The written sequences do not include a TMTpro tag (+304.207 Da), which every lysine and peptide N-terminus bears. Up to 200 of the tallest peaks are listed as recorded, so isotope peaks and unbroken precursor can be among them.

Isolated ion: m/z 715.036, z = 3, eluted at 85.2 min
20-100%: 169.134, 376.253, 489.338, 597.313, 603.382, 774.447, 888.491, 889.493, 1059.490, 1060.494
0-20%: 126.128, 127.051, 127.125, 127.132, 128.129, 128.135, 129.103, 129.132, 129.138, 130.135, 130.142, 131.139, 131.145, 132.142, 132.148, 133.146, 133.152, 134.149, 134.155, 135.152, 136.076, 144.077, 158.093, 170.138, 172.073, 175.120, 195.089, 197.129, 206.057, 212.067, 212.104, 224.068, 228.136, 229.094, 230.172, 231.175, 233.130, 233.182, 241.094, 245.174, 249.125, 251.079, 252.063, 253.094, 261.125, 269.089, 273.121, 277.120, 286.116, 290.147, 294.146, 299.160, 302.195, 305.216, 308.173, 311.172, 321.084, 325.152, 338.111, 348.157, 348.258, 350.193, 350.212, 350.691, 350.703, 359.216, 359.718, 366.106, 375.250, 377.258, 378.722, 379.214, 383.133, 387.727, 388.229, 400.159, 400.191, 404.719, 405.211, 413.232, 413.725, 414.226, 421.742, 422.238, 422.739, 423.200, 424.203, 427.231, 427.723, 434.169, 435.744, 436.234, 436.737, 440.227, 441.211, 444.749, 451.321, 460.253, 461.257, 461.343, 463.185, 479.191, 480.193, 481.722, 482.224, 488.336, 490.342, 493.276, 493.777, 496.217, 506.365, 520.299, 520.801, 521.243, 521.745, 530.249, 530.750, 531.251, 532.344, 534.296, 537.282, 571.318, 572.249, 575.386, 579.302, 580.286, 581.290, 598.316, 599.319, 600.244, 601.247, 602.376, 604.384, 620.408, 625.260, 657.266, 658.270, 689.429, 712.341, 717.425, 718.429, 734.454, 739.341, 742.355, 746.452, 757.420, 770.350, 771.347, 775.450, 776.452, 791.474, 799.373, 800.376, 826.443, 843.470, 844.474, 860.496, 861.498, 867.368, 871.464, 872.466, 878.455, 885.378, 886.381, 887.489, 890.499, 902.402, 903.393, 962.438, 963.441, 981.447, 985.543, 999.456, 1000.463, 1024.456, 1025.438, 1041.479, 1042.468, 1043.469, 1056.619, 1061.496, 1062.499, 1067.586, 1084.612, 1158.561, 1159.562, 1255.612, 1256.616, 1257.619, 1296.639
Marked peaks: tag reporter 126.128; tag reporter 127.125; tag reporter 127.132; tag reporter 128.129; tag reporter 128.135; tag reporter 129.132; tag reporter 129.138; tag reporter 130.135; tag reporter 130.142; tag reporter 131.139; tag reporter 131.145; tag reporter 132.142; tag reporter 132.148; tag reporter 133.146; tag reporter 133.152; tag reporter 134.149; tag reporter 134.155; tag reporter 135.152; imm. Y 136.076; internal NG-CO 144.077; y(1)-NH3 158.093; internal PV-CO 169.134; internal PV-CO M+1 170.138; internal NG 172.073; y(1) 175.120; internal HG 195.089; internal PV 197.129; internal NP 212.104; internal IN 228.136; internal NN 229.094; internal PY-CO 233.130; internal DH 253.094; internal PY 261.125; y(2)-NH3 273.121; internal NNG 286.116; y(2) 290.147; y(5)++ 299.160; whole tag 305.216; internal HGL 308.173; internal NPV 311.172; y(6)-NH3++ 348.157; a(1) 348.258; b(1) 376.253; b(1) M+1 377.258; internal NNGN 400.159; y(7)++ 400.191; internal DHGL 423.200; internal DHGL M+1 424.203; y(4) 460.253; y(4) M+1 461.257; a(2) 461.343; internal PYSD 463.185; y(8)++ 481.722; y(8)++ M+1 482.224; b(2) 489.338; b(2) M+1 490.342; y(9)-H2O++ 521.243; y(9)-H2O++ M+1 521.745; y(9)++ 530.249; y(9)++ M+1 530.750; y(9)++ M+2 531.251; a(3) 575.386; y(5)-H2O 579.302; y(5)-NH3 580.286; y(5)-NH3 M+1 581.290; y(5) 597.313; y(5) M+1 598.316; y(5) M+2 599.319; internal PYSDH 600.244; internal PYSDH M+1 601.247; b(3) 603.382; b(3) M+1 604.384; internal PYSDHG 657.266; internal PYSDHG M+1 658.270; a(4) 689.429; y(6) 712.341; b(4) 717.425; b(4) M+1 718.429; a(5) 746.452; b(5)-NH3 757.420; b(5) 774.447; b(5) M+1 775.450; b(5) M+2 776.452; y(7) 799.373; y(7) M+1 800.376; a(6) 860.496; a(6) M+1 861.498; b(6)-NH3 871.464; b(6)-NH3 M+1 872.466; b(6) 888.491; b(6) M+1 889.493; b(6) M+2 890.499; y(8) 962.438; y(8) M+1 963.441; b(7) 985.543; y(9)-H2O 1041.479; y(9)-NH3 1042.468; y(9)-NH3 M+1 1043.469; a(8) 1056.619; y(9) 1059.490; y(9) M+1 1060.494; y(9) M+2 1061.496; y(9) M+3 1062.499; b(8)-NH3 1067.586; b(8) 1084.612; y(10) 1158.561; y(10) M+1 1159.562; y(11) 1255.612; y(11) M+1 1256.616; y(11) M+2 1257.619
Call: AINNGNPVPYSDHGLDR
Est. probability: 99%
Formula: C86[13C]7H144N26[15N]2O30
Monoisotopic mass: 2142.0779 Da
Share of listed intensity explained: 80%
Backbone bonds with an ion: 15 of 16
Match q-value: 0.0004
Precursor neutral mass: 2142.086 Da
Order not shown by the fragments: G14-L15

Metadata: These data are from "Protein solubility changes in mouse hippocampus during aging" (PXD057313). Organism of origin: Mus musculus. Sample details: run type: fraction series; material: hippocampus; fraction: 34. Cleaved with trypsin. Instrument used: Orbitrap Exploris 480. Fragmentation used: HCD.